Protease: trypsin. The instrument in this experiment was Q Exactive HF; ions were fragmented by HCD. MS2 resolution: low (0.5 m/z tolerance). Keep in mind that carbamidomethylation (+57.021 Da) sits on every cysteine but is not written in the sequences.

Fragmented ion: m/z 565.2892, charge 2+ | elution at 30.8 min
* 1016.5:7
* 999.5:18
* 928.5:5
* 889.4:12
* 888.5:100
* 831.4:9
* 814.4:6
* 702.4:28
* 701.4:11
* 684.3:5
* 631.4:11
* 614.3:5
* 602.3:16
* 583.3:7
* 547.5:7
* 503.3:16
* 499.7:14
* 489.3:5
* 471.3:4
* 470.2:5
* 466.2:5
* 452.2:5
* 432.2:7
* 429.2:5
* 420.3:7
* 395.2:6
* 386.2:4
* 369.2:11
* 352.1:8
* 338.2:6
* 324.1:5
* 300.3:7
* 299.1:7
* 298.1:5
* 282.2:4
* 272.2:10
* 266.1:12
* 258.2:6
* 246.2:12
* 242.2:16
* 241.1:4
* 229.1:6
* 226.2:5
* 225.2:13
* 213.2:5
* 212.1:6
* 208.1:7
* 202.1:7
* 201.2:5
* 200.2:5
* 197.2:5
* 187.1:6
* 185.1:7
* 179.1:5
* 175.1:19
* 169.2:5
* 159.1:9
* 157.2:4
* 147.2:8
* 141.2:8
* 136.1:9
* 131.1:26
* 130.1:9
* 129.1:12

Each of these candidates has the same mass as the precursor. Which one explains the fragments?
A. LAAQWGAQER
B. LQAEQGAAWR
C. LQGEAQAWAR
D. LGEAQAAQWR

C (LQGEAQAWAR).

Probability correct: 0.99
Marked peaks:
y_1 +R	175.1
y_2 +A	246.2
y_3 +W	432.2
y_4 +A	503.3
y_5 +Q	631.4
y_6 +A	702.4
y_7 +E	831.4
y_8 +G	888.5
y_9 +Q	1016.5
b_2 +LQ	242.2
b_3 +G	299.1
y_1-H2O	157.2
y_2-NH3	229.1
y_5-NH3	614.3
y_7-NH3	814.4
y_9-NH3	999.5
y_9-H2O 2+	499.7
b_2-NH3	225.2
b_3-NH3	282.2
imm. W	159.1
y_8 iso1	889.4